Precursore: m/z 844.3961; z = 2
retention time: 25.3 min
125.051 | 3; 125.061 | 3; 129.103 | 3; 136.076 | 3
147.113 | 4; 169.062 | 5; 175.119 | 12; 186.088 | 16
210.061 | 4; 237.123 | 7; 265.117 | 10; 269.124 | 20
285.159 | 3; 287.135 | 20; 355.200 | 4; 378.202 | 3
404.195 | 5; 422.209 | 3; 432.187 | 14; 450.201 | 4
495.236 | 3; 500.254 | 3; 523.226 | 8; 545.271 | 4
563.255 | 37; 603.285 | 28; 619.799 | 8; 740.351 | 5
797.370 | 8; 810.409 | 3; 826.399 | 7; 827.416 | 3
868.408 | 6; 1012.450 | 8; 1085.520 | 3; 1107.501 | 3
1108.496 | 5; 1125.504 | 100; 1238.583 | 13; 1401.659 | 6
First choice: GQTYLP[+15.9949]GSAGHP[+15.9949]GNSGR
Chance of being right: 75%
Other candidates: anything else, probability 25%
Measured neutral mass: 1686.778 Da
Ions assigned:
* 1125.50 = y12+
* 563.26 = y12++
* 603.29 = y6+
* 269.12 = b3-H2O+
* 287.14 = b3+
* 186.09 = b2+
* 432.19 = b4-H2O+
* 1238.58 = y13+
* 175.12 = y1+
* 265.12 = TY internal
* 619.80 = y13++
* 797.37 = y8+
* 1012.45 = y11+
* 523.23 = P[+15.9949]GSAGH internal
* 237.12 = TY-CO internal
* 868.41 = y9+
* 1401.66 = y14+
* 169.06 = b2-NH3+
* 1108.50 = y12-NH3+
* 740.35 = y7+
* 545.27 = b5-H2O+
* 450.20 = b4+
* 378.20 = TYL internal
* 136.08 = imm. Y
* 1085.52 = b11+
* 1107.50 = y12-H2O+

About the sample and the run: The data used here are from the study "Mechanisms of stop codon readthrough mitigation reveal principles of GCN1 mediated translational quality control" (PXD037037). Organisms in this study: Caenorhabditis elegans and Homo sapiens. Protease for the digest: trypsin. The measurements used Q Exactive HF as the mass spectrometer and HCD for fragmentation.